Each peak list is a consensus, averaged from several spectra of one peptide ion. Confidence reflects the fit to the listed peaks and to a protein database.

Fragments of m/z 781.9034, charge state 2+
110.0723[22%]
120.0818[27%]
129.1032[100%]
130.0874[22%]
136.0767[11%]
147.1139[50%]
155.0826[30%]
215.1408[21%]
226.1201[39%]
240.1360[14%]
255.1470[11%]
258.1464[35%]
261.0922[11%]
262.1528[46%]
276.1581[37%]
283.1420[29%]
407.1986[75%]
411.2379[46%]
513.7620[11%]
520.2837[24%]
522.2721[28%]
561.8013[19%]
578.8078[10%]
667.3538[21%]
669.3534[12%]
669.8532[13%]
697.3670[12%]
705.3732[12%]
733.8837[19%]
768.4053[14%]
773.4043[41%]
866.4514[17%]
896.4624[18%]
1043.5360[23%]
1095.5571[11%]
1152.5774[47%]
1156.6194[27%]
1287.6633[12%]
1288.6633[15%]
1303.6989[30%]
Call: PGAGKGTQAQFIMEK - secure, 99%
Mods: none
Formula: C68H111N19O21S
Calculated mass: 1561.7923 Da
Cleavages seen: 12 of 14
Organism: Escherichia coli
Marked peaks: 120.0818 -> Imm-F; 129.1032 -> y1-H2O; 130.0874 -> y1-NH3; 147.1139 -> y1; 155.0826 -> b2; 226.1201 -> b3; 255.1470 -> a4; 258.1464 -> y2-H2O; 261.0922 -> internal-ME; 276.1581 -> y2; 283.1420 -> b4; 407.1986 -> y3; 411.2379 -> b5; 513.7620 -> b11-NH3^2; 520.2837 -> y4; 522.2721 -> b11^2; 578.8078 -> b12^2; 667.3538 -> y5; 669.3534 -> y12^2; 669.8532 -> y12^2 isotope; 697.3670 -> b8; 768.4053 -> b9; 866.4514 -> y7; 896.4624 -> b10; 1043.5360 -> b11; 1095.5571 -> y9; 1152.5774 -> y10; 1156.6194 -> b12; 1287.6633 -> b13; 1288.6633 -> b13 isotope

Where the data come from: The sample analysed here came from Escherichia coli. The data were collected using HCD fragmentation.